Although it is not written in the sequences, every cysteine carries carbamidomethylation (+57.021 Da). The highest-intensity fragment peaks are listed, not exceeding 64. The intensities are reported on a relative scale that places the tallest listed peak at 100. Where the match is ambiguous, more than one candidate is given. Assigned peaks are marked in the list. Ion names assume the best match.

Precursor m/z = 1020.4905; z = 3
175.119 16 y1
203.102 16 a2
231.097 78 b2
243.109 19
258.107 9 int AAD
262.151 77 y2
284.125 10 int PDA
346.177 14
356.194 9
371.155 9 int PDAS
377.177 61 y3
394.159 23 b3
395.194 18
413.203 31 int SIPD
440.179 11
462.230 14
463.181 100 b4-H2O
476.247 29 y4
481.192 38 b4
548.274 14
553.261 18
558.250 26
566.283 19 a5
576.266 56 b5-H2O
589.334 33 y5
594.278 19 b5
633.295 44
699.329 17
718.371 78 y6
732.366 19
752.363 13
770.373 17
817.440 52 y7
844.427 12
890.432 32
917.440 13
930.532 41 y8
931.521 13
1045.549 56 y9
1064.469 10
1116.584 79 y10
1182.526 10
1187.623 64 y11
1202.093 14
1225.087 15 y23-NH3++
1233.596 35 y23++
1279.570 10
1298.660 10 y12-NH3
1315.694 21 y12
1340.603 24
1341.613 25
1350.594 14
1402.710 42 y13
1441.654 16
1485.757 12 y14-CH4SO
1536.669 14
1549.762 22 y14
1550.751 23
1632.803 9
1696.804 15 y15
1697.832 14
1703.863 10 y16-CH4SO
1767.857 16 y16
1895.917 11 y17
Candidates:
1) TEYSIPDASSIQAFM[Oxidation]SQAADLVELVDSR (99%)
Modifications: oxidation on M15; Molecular formula: C131H207N33O49S; Monoisotopic mass: 3058.4441 Da; Precursor error: +1.8 ppm; Cleavages seen: 21 of 27; Residues the ladder does not order: T1-E2, P6-I11

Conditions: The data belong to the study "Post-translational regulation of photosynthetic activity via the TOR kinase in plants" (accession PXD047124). Material from Nicotiana benthamiana was analysed. Sample details: material: leaf; treatment: biotin labelling; time: 30 min; extract: streptavidin enrichment of biotinylated proteins. Proteolysis was carried out with trypsin. Which instrument and fragmentation? Q Exactive and HCD.